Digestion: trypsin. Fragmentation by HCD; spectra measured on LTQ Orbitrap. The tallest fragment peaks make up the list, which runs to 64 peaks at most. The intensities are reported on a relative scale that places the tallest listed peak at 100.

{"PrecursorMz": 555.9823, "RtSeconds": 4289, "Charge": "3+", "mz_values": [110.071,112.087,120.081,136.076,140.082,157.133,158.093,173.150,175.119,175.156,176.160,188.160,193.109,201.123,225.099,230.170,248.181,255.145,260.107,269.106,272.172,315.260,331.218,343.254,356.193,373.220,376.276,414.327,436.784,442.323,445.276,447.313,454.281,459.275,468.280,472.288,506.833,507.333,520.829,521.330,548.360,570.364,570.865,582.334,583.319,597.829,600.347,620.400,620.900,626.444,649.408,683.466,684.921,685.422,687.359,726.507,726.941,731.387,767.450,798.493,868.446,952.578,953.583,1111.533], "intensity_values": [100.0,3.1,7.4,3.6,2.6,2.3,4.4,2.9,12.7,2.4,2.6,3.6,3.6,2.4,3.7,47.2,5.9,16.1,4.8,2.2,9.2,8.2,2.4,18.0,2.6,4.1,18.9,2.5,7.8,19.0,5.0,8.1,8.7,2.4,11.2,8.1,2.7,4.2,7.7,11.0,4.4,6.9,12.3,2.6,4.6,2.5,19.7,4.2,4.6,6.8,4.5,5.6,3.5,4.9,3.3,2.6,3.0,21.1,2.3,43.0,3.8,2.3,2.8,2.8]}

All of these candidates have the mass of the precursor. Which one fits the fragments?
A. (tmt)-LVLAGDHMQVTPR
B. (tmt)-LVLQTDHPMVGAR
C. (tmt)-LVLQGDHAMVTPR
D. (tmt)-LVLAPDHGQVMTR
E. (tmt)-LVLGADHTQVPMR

Candidate A, (tmt)-LVLAGDHMQVTPR.

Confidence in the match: near certain, 99%
Fragment assignments: 175.119: y1, 272.172: y2, 373.220: y3, 472.288: y4, 600.347: y5, 731.387: y6, 868.446: y7, 1111.533: y10, 343.254: b1, 442.323: b2, 626.444: b4, 683.466: b5, 798.493: b6, 468.280: b7++, 597.829: b9++, 158.093: y1-NH3, 255.145: y2-NH3, 356.193: y3-NH3, 454.281: y4-H2O, 582.334: y5-H2O, 583.319: y5-NH3, 459.275: b7-H2O++, 315.260: a1, 414.327: a2, 201.123: int(VT), 260.107: int(MQ), 269.106: int(HM), 110.071: immonium H, 112.087: immonium R-NH3, 230.170: tag ion